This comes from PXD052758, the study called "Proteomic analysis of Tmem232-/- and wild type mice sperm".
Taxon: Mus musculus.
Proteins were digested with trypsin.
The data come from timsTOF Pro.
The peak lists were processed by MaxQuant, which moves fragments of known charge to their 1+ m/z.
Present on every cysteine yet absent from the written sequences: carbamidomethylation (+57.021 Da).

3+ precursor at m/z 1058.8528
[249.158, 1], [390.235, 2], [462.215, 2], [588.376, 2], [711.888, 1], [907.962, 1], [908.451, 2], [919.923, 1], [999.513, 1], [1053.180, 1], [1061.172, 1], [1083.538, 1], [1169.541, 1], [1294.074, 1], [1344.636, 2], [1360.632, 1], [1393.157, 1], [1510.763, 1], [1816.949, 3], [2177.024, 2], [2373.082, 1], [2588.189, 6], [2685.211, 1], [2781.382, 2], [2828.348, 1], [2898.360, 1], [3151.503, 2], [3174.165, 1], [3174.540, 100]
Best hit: YLIVVTDGHPLEGYKEPCGGLEDAVN(+0.98)EAK
Match probability: 75%
Peak annotations:
[249.158, 1] (a2+), [390.235, 2] (b3+), [462.215, 2] (y4+), [588.376, 2] (b5+), [711.888, 1] (unassigned), [907.962, 1] (b16++), [908.451, 2] (unassigned), [919.923, 1] (unassigned), [999.513, 1] (unassigned), [1053.180, 1] (prec-NH3+++), [1061.172, 1] (unassigned), [1083.538, 1] (unassigned), [1169.541, 1] (unassigned), [1294.074, 1] (y24++), [1344.636, 2] (unassigned), [1360.632, 1] (unassigned), [1393.157, 1] (y26++), [1510.763, 1] (unassigned), [1816.949, 3] (unassigned), [2177.024, 2] (y20+), [2373.082, 1] (unassigned), [2588.189, 6] (unassigned), [2685.211, 1] (unassigned), [2781.382, 2] (unassigned), [2828.348, 1] (b26+), [2898.360, 1] (y27+), [3151.503, 2] (unassigned), [3174.165, 1] (unassigned), [3174.540, 100] (unassigned)